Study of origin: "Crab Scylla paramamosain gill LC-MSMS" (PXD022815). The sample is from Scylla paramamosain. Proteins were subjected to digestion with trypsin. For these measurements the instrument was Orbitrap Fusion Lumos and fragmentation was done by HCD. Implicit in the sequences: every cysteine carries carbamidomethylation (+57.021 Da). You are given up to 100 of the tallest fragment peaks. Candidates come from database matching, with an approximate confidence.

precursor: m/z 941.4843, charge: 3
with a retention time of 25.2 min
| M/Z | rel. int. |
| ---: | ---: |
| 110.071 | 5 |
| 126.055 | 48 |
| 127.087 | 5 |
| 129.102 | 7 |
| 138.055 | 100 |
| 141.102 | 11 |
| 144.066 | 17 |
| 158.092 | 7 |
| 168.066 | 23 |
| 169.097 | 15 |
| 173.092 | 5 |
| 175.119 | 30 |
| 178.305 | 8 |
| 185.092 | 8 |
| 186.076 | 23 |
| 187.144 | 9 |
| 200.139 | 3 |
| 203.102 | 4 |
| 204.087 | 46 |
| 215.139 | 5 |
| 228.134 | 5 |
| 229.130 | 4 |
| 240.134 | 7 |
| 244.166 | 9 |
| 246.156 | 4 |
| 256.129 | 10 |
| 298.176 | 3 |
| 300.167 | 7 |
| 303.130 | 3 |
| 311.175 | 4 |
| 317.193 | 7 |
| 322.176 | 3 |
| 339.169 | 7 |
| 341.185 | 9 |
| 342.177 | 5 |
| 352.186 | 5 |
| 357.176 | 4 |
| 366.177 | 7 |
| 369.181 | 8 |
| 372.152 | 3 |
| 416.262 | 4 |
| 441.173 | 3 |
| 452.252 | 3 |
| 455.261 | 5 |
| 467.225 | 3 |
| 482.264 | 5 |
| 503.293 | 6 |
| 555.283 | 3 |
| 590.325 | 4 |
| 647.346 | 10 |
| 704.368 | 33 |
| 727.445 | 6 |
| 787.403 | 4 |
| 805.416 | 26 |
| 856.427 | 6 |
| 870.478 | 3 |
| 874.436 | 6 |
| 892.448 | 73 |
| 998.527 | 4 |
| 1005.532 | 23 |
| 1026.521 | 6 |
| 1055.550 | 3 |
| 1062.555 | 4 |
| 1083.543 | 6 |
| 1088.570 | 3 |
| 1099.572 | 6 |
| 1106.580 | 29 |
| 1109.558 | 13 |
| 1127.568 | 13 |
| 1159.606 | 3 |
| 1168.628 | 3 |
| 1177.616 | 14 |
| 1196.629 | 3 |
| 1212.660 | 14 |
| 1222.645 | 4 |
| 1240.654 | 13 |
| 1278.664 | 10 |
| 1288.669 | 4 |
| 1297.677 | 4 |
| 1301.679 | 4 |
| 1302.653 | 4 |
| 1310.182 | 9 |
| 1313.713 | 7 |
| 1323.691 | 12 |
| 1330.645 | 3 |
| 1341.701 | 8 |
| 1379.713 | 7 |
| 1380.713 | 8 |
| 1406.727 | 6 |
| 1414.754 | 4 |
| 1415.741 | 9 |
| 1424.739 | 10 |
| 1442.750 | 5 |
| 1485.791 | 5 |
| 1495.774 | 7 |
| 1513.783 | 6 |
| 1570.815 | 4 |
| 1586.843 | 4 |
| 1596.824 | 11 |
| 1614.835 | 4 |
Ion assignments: 175.119 -> y1, 246.156 -> y2, 317.193 -> y3, 416.262 -> y4, 503.293 -> y5, 590.325 -> y6, 647.346 -> y7, 704.368 -> y8, 805.416 -> y9, 892.448 -> y10, 1005.532 -> y11, 1106.580 -> y12, 1177.616 -> y13, 1278.664 -> y14, 1379.713 -> y15, 169.097 -> b2, 240.134 -> b3, 1026.521 -> b10, 1127.568 -> b11, 1240.654 -> b12, 1341.701 -> b13, 1442.750 -> b14, 1513.783 -> b15, 1614.835 -> b16, 158.092 -> y1-NH3, 229.130 -> y2-NH3, 300.167 -> y3-NH3, 787.403 -> y9-H2O, 874.436 -> y10-H2O, 1088.570 -> y12-H2O, 1159.606 -> y13-H2O, 1109.558 -> b11-H2O, 555.283 -> b11-H2O 2+, 1222.645 -> b12-H2O, 1323.691 -> b13-H2O, 1424.739 -> b14-H2O, 1495.774 -> b15-H2O, 1596.824 -> b16-H2O, 141.102 -> a2, 998.527 -> a10, 1099.572 -> a11, 1212.660 -> a12, 1313.713 -> a13, 1414.754 -> a14, 1485.791 -> a15, 1586.843 -> a16, 138.055 -> ox HexNAc fragment, 144.066 -> ox HexNAc fragment, 168.066 -> ox HexNAc-2H2O, 186.076 -> ox HexNAc-H2O, 204.087 -> ox HexNAc, 1310.182 -> Y0 2+, 173.092 -> internal TA, 185.092 -> internal TT-H2O, 187.144 -> internal TL-CO, 203.102 -> internal TT, 215.139 -> internal TL, 303.130 -> internal STGG, 1380.713 -> y15 isotope
Possible peptides:
1. APAPERTTTTTLTTATISTGGSSVAAR with O-linked sugar of composition HexNAc1 (+203.079 Da) (unlocalised), 0.90
Observed mass: 2821.431 Da